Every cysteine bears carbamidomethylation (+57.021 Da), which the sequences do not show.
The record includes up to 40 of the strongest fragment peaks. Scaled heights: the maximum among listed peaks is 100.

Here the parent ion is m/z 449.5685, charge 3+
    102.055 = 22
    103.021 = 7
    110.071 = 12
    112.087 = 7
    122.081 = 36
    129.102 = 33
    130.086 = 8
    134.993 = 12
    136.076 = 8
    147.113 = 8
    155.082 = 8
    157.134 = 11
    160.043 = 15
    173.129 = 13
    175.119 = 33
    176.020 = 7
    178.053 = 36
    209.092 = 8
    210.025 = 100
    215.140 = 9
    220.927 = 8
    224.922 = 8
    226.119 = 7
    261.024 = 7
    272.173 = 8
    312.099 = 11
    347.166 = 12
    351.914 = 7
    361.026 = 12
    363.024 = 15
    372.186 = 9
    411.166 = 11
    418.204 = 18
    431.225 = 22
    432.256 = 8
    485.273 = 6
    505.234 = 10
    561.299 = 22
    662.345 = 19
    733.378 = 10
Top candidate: NKEIEATEERK - 99%
Elemental formula: C55H95N17O22
Calculated mass: 1345.6838 Da
Error: -0.1 ppm
Matched intensity: 26%
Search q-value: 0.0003
Source protein: Coatomer subunit delta (RET2, P43621)
Residues: 152-162
Stretches of unproven order: N1-E3, E9-R10
Peaks accounted for:
- 102.06: E immonium
- 112.09: R-NH3 immonium
- 129.10: y1-H2O+
- 130.09: y1-NH3+
- 147.11: y1+
- 226.12: b2-NH3+
- 372.19: b3+
- 432.26: y3+
- 485.27: b4+
- 561.30: y4+
- 662.35: y5+
- 733.38: y6+

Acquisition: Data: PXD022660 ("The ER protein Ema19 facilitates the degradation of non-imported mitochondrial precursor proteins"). The study covers Chlamydomonas reinhardtii and Saccharomyces cerevisiae. Enzymatic digestion was performed using trypsin. These spectra were measured on Q Exactive HF. Note that fragments of known charge are reported as if singly charged.